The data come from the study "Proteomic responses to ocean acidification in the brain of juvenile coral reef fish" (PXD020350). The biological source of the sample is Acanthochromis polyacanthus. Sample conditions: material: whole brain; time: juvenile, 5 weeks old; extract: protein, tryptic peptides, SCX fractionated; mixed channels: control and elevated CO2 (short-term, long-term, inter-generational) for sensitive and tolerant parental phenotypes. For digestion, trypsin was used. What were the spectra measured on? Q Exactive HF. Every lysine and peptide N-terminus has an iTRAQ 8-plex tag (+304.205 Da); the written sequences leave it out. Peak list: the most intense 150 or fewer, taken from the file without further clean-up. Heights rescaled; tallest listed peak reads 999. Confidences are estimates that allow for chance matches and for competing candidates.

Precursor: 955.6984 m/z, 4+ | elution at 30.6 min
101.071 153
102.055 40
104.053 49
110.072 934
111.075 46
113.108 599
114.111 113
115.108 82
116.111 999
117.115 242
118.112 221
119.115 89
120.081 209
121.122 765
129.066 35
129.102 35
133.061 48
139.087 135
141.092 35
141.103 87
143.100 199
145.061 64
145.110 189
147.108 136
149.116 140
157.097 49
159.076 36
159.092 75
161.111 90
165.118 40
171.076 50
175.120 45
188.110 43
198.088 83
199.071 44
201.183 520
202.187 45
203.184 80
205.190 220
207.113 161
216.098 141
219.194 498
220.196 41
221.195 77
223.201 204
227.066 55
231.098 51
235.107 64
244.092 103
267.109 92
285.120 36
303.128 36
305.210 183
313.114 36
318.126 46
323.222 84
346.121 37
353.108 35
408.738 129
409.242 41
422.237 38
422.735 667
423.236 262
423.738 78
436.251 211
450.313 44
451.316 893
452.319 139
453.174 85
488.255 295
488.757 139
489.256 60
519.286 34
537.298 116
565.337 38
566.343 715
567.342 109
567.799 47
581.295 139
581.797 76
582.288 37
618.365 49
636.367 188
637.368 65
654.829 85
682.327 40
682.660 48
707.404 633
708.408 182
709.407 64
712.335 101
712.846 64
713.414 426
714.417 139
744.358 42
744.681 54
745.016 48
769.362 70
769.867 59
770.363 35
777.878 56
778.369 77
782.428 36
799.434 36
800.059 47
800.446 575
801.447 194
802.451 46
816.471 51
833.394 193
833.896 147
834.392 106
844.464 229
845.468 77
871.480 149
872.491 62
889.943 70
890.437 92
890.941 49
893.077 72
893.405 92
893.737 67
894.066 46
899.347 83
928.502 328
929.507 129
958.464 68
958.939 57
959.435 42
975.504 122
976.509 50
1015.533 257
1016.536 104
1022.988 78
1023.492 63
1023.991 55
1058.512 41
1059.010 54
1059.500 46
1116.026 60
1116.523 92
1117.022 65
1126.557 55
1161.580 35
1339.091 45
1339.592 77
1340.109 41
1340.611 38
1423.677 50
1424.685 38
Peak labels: y_1 +K (451.32), y_2 +D (566.34), y_3 +F (713.41), y_4 +S (800.45), y_5 +A (871.48), y_6 +G (928.50), y_7 +S (1015.53), b_1 +M (436.25), b_2 +T (537.30), b_3 +V (636.37), b_4 +A (707.40), b_5 +H (844.46), b_5^2+ (422.74), b_6 +M (975.50), b_6^2+ (488.26), b_7 +W (1161.58), b_7^2+ (581.30), b_8^2+ +F (654.83), b_9 +D (1423.68), b_9^2+ (712.34), b_10^2+ +N (769.36), b_11^2+ +Q (833.39), b_12^2+ +I (889.94), b_13^2+ +H (958.46), b_14^2+ +E (1022.99), b_14^3+ (682.33), b_15^2+ +A (1058.51), b_16^2+ +D (1116.03), b_20^2+ (1339.09), b_20^3+ (893.08), y_4-H2O (782.43), y_8-NH3 (1126.56), b_2-H2O (519.29), a_5 (816.47), internal GA (129.07), internal SG (145.06), internal AS (159.08), internal QS-H2O (198.09), internal SF-CO (207.11), internal QS (216.10), internal TE (231.10), internal SF (235.11), internal DQ (244.09), internal HE (267.11), internal SGAS (303.13), internal MW (318.13), internal TED (346.12), internal HEAD (453.17), Q immonium (101.07), E immonium (102.06), M immonium (104.05), H immonium (110.07), W immonium (159.09), tag ion (305.21), reporter (113.11), reporter (114.11), reporter (115.11), reporter (116.11), reporter (117.12), reporter (118.11), reporter (119.12), reporter (121.12), H immonium 13C (111.08), b_5^2+ 13C (423.24), b_5^2+ 13C2 (423.74), y_1 13C (452.32), b_6^2+ 13C (488.76), b_6^2+ 13C2 (489.26), y_2 13C (567.34), b_7^2+ 13C (581.80), b_3 13C (637.37), b_14^3+ 13C (682.66), b_4 13C (708.41), b_4 13C2 (709.41), y_3 13C (714.42), b_10^2+ 13C (769.87), b_10^2+ 13C2 (770.36), y_4 13C (801.45), y_4 13C2 (802.45), b_11^2+ 13C (833.90), b_11^2+ 13C2 (834.39), b_5 13C (845.47), y_5 13C (872.49), b_20^3+ 13C (893.41), b_20^3+ 13C2 (893.74), b_20^3+ 13C3 (894.07), y_6 13C (929.51), b_6 13C (976.51), y_7 13C (1016.54), b_14^2+ 13C (1023.49), b_14^2+ 13C2 (1023.99), b_15^2+ 13C (1059.01), b_16^2+ 13C (1116.52), b_16^2+ 13C2 (1117.02), b_20^2+ 13C (1339.59), b_9 13C (1424.69)
Shortlist:
1. MTVAHMWFDNQIHEADTTEDQSGASFDK (prob. 99%)
Calculated mass: 3818.7766 Da
Precursor error: -3.2 ppm
Observed mass: 3818.764 Da